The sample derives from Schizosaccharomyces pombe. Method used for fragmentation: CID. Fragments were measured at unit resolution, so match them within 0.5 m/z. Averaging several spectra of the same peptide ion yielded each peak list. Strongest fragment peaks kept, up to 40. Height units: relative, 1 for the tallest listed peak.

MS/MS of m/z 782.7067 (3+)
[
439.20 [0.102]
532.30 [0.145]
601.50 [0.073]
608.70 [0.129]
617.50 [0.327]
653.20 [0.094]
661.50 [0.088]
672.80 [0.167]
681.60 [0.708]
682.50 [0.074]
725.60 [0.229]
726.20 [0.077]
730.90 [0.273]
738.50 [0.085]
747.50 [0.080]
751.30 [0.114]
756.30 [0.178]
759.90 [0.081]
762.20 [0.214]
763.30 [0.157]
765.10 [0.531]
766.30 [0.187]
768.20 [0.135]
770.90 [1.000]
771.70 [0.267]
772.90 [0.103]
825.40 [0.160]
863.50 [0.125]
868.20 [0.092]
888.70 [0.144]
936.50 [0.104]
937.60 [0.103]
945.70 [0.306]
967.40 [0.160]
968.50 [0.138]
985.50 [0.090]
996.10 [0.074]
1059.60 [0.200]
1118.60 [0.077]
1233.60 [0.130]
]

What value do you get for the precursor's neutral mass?
Subtract 1.00728 from the m/z and multiply the result by 3: 2345.098 Da.

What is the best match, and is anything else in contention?
EVEVNSEVVKPDSATTENENR
How sure: 0.99

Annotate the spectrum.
{"532.30": "y4+", "661.50": "y5+", "762.20": "y6+", "863.50": "y7+", "1233.60": "y11+", "617.50": "y11++", "681.60": "y12++", "730.90": "y13++", "888.70": "y16++", "945.70": "y17++", "1059.60": "y19++", "985.50": "b9+", "1118.60": "y10-H2O+", "936.50": "y17-H2O++", "439.20": "b4-H2O+"}

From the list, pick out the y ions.
y4, y5, y6, y7, y11, y12, y13, y16, y17 and y19.

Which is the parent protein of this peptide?
CCAAT-binding factor complex subunit php4 (php4, O14318), residues 114 to 134.